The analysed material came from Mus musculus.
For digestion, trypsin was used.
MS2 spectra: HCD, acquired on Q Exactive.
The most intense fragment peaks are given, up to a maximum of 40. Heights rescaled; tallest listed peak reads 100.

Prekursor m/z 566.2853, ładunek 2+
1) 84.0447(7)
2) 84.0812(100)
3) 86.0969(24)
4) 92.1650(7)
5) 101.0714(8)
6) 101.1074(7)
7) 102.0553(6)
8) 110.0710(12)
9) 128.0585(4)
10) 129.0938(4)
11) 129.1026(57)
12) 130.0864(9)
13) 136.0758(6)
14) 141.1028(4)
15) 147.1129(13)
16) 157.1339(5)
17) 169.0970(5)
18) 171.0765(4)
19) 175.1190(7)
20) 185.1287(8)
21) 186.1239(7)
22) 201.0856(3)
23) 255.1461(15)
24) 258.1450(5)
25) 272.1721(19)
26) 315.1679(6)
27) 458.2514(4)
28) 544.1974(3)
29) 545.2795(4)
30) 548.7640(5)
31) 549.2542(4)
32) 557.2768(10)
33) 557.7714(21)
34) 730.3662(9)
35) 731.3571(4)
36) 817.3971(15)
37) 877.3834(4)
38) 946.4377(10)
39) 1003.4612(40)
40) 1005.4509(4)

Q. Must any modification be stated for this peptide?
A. No, none.

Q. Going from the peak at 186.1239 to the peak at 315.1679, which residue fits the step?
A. The distance between the peaks is 129.0440, which fits the residue mass of glutamate (E), 129.0426.

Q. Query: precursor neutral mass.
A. Multiplying (m/z − 1.00728) by 2 gives a neutral mass of 1130.556 Da.

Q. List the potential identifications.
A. KGESGQSWPR
Est. probability: 99%

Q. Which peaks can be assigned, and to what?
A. 84.0812 = imm(K-NH3), 1003.4612 = y9, 557.7714 = parent-NH3++, 272.1721 = y2, 817.3971 = y7, 255.1461 = y2-NH3, 946.4377 = y8, 557.2768 = parent-H2O++, 730.3662 = y6, 101.0714 = imm(Q), 84.0447 = imm(E-H2O), 186.1239 = b2, 101.1074 = a1, 175.1190 = y1, 315.1679 = b3, 102.0553 = imm(E), 169.0970 = b2-NH3, 458.2514 = y3, 545.2795 = y4

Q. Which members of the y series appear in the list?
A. y1, y2, y3, y4, y6, y7, y8 and y9.

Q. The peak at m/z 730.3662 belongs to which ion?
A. m/z 730.3662 = y6; the last 6 residues (GQSWPR), charge 1+.